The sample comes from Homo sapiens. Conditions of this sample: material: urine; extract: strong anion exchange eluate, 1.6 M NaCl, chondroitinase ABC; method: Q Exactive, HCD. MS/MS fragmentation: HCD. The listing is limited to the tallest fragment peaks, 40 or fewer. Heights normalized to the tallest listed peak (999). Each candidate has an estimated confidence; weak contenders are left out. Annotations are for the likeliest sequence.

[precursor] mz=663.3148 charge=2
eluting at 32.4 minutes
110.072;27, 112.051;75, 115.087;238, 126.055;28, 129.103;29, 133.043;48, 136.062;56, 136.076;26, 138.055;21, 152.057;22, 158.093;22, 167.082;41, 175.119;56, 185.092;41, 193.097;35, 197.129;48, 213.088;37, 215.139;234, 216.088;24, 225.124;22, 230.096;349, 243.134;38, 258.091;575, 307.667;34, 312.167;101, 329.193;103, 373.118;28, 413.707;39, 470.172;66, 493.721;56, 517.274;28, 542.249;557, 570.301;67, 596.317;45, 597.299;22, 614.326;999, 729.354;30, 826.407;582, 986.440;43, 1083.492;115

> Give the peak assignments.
{"175.119": "y1 +R", "329.193": "y3 +PG", "517.274": "y5 +ST", "614.326": "y6 +P", "307.667": "y6^2", "729.354": "y7 +D", "826.407": "y8 +P", "413.707": "y8^2", "986.440": "y9 +C[+57.0215]", "493.721": "y9^2", "1083.492": "y10 +P", "542.249": "y10^2", "243.134": "b2 +EL", "158.093": "y1-NH3", "312.167": "y3-NH3", "596.317": "y6-H2O", "597.299": "y6-NH3", "225.124": "b2-H2O", "215.139": "a2", "167.082": "int. PS-H2O", "185.092": "int. PS", "213.088": "int. PD", "230.096": "int. PC[+57.0215]-CO", "258.091": "int. PC[+57.0215]", "373.118": "int. C[+57.0215]PD", "470.172": "int. PC[+57.0215]PD", "133.043": "imm C(cam)"}

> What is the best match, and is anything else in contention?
{"ELPC[+57.0215]PDPSTPGR": "99%"}

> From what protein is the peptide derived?
Mucin-6 (MUC6, Q6W4X9), residues 2407 to 2418.

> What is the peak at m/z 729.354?
The annotation at m/z 729.354 is y7, which stands for the last 7 residues (DPSTPGR), charge 1+.

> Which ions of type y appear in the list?
y1, y3, y5, y6, y7, y8, y9 and y10.